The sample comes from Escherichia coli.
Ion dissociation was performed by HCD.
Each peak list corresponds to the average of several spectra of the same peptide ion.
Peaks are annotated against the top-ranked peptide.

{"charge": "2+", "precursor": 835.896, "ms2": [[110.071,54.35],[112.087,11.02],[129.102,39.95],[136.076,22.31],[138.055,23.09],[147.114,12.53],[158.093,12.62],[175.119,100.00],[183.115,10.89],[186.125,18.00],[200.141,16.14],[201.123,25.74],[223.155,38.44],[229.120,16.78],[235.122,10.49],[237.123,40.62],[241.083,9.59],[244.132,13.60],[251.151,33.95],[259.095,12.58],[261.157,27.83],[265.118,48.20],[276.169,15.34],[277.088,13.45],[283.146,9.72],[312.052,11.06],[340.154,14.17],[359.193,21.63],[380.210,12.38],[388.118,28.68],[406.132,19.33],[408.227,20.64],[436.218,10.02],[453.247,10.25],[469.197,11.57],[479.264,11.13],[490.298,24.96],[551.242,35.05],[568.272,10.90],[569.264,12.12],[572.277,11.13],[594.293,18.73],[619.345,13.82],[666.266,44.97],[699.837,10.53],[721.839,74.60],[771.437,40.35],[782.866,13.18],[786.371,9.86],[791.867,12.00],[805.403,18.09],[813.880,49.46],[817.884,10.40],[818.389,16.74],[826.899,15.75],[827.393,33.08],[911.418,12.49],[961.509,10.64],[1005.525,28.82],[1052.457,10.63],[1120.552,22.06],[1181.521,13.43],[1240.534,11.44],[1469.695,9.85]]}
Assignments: 112.087 R-NH3 immonium; 158.093 y1-NH3; 175.119 y1; 201.123 a2; 229.120 b2; 276.169 y2; 359.193 y3-H2O; 490.298 y4; 551.242 b5; 619.345 y5; 666.266 b6; 721.839 y13^2+; 786.371 y14^2+; 805.403 y7; 826.899 parent-H2O^2+; 827.393 parent-NH3^2+; 1005.525 y9; 1052.457 b10; 1120.552 y10; 1181.521 b11; 1240.534 y11-NH3
Plausible peptides: {"VEGKDDVTGEELTTR + a sodium ion in place of a proton (+21.982 Da) (site open)": 0.99}